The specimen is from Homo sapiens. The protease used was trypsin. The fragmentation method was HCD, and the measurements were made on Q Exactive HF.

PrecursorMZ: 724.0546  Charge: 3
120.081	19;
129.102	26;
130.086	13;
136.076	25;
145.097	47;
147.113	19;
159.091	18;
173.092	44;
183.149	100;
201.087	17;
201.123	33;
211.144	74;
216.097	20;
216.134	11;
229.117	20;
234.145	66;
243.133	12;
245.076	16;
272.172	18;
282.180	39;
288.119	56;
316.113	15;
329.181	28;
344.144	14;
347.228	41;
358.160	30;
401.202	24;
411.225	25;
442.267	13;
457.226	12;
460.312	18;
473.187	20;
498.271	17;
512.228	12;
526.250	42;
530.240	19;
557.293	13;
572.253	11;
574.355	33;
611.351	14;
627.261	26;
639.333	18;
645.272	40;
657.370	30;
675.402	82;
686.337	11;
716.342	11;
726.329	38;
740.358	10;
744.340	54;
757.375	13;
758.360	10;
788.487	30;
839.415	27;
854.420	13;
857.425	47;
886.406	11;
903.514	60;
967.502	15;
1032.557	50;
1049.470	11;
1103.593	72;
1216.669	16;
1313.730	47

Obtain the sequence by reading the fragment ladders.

The precursor has m/z 724.0546 and charge 3+, which gives a neutral mass of 2169.142 Da.

The y-ion series, read from the C-terminus, with a start of 19.018 (water plus a proton):
y1 147.113: +128.095 = K
y2 234.145: +87.032 = S
y3 347.228: +113.083 = L/I
y4 460.312: +113.084 = L/I
y5 574.355: +114.043 = N
y6 675.402: +101.047 = T
y7 788.487: +113.085 = L/I
y8 903.514: +115.027 = D
y9 1032.557: +129.043 = E
y10 1103.593: +71.036 = A
y11 1216.669: +113.076 = L/I
y12 1313.730: +97.061 = P
Last y ion to whole peptide (MH+): 856.42 = unidentified residues

b ladder, starting at 1.007 for a proton, read from the N-terminus:
b2 173.092: +172.085 = possibly A + T (order not shown)
b3 288.119: +115.027 = D
b4 401.202: +113.083 = L/I
b5 530.240: +129.038 = E
b6 645.272: +115.032 = D
b7 744.340: +99.068 = V
b8 857.425: +113.085 = L/I

Putting the steps together: (172.085 Da)DLEDVLPLAEDLTNLLSK. This is not a full sequence. L stands for leucine or isoleucine, which have the same mass.

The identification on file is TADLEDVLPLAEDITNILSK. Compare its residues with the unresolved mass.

172.085 Da is TA, whose residues add up to 172.085.
The whole peptide comes to 2169.142 Da, against 2169.142 measured.

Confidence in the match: 0.99
Fragment annotation: 129.102 y1-H2O | 130.086 y1-NH3 | 145.097 a2 | 147.113 y1 | 173.092 b2 | 183.149 internal LP-CO | 201.087 internal AE | 201.123 internal LS | 211.144 internal LP | 216.097 internal TN | 216.134 y2-H2O | 229.117 internal DL | 234.145 y2 | 243.133 internal LE | 245.076 internal ED | 282.180 internal PLA | 288.119 b3 | 316.113 internal AED | 329.181 internal ITN | 344.144 internal EDV | 347.228 y3 | 358.160 internal DLE | 401.202 b4 | 411.225 internal PLAE | 442.267 internal ITNI | 457.226 internal LEDV | 460.312 y4 | 473.187 internal DLED | 526.250 internal PLAED | 530.240 b5 | 574.355 y5 | 627.261 b6-H2O | 639.333 internal PLAEDI | 645.272 b6 | 657.370 y12^2+ | 675.402 y6 | 716.342 a7 | 726.329 b7-H2O | 744.340 b7 | 788.487 y7 | 839.415 b8-H2O | 857.425 b8 | 903.514 y8 | 1032.557 y9 | 1103.593 y10 | 1216.669 y11 | 1313.730 y12